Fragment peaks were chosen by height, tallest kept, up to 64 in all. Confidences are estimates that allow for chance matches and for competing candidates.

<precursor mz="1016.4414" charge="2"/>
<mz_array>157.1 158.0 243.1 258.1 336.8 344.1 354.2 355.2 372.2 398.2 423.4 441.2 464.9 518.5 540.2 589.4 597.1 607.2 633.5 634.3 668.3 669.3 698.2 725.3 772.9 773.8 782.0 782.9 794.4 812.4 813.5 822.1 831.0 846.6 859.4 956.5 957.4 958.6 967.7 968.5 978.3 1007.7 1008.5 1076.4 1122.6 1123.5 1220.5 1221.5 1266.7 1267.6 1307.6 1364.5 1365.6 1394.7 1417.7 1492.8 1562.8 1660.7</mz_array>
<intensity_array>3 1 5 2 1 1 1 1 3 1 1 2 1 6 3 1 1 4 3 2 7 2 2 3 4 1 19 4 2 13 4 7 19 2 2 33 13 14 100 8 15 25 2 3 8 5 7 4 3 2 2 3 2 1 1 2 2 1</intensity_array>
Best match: GGQEPAGAGSPS[Phospho]PPEDRNTK
Posterior probability: 0.95
Modifications: phosphorylation on S12; Theoretical neutral mass: 2030.8695 Da; Intensity explained: 83%; Bonds covered: 11 of 19; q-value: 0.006; Observed mass: 2030.868 Da; Order taken from the database: G1-Q3, P5-A6, G7-A8, P14-E15, R17-K20
Peak annotations:
243.1: b3
372.2: b4
518.5: y4
540.2: b6
633.5: y5
668.3: b8
669.3: b8 M+1
725.3: b9
782.0: y16-98^2+
794.4: b10-18
812.4: b10
813.5: b10 M+1
822.1: y16-18^2+
831.0: y16^2+
859.4: y7
956.5: y8
957.4: y8 M+1
967.7: precursor-98^2+
978.3: b12-98
1007.7: precursor-18^2+
1076.4: b12
1122.6: y10-98
1123.5: y9
1220.5: y10
1221.5: y10 M+1
1266.7: y12-98
1267.6: y12-98 M+1
1364.5: y12
1365.6: y12 M+1
1394.7: y14-98
1562.8: y16-98

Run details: Organism(s): Mus musculus. Brain subcellular fractionation gave CHAPS-solubilised synaptic membranes; co-IP used anti-CTNND2 or IgG cross-linked to protein G magnetic beads; on-bead trypsin/LysC digestion; C18 StageTip desalting; LC-MS/MS on an Orbitrap Fusion. Digest: trypsin. Fragment spectra were generated by HCD and measured on Orbitrap Fusion. The fragment scans are low resolution (about ±0.5 m/z).